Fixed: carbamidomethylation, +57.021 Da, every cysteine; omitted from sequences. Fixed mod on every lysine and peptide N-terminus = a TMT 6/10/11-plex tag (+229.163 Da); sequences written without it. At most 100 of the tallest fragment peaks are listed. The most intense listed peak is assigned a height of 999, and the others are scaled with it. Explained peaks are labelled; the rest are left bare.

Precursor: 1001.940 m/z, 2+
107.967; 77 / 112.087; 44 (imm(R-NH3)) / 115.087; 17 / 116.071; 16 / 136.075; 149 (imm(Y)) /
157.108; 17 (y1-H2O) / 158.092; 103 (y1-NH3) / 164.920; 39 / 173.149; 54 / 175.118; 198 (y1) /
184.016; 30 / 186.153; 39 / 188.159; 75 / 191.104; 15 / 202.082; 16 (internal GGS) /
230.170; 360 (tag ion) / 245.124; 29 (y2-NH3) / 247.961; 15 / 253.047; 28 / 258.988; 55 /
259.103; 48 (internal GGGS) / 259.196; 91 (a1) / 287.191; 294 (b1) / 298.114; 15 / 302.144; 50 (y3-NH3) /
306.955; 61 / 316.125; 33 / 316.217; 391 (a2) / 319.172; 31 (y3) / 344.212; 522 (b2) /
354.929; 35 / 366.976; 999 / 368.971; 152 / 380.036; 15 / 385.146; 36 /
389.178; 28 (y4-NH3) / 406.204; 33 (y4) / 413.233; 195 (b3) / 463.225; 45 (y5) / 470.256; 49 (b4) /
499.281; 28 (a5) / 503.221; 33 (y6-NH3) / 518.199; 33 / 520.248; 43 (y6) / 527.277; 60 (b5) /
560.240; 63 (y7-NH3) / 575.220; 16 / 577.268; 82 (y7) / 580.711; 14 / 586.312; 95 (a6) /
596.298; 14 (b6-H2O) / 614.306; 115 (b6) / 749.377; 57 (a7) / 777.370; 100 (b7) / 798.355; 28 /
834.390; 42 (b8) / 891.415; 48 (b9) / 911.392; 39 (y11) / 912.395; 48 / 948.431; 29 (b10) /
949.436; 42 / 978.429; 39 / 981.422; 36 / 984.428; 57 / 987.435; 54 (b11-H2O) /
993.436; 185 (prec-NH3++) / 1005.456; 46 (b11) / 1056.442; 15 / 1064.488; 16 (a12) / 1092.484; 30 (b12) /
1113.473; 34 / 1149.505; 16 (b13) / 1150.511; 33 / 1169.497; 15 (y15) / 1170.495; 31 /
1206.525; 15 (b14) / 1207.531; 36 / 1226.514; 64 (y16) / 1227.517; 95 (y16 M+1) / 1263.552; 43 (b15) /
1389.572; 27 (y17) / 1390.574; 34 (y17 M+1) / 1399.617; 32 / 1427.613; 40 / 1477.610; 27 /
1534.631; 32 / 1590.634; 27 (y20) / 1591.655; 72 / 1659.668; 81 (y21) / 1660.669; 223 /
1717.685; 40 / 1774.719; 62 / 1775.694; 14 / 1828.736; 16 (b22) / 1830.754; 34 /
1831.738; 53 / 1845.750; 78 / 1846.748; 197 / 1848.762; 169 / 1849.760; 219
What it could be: {"GGS(-18.01)GGSYGGGGSGGGYGGGSGSR": "90%"}
Formula: C77[13C]4H120N27[15N]O32 | Calculated monoisotopic mass: 2001.8728 Da | Share of listed intensity explained: 55% | Backbone bonds with an ion: 21 of 22 | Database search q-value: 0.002 | Taxon: Homo sapiens | Order taken from the database: G21-S22

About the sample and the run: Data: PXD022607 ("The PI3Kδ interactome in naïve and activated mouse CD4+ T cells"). The sample comes from Mus musculus. Conditions of this sample: material: CD4+ T cell blasts; extract: streptavidin affinity purification; mixed: p110δ-AviTag vs control pull-down, unstimulated vs TCR-stimulated. Digestion of the proteins employed trypsin. Which instrument and fragmentation? Q Exactive Plus and HCD.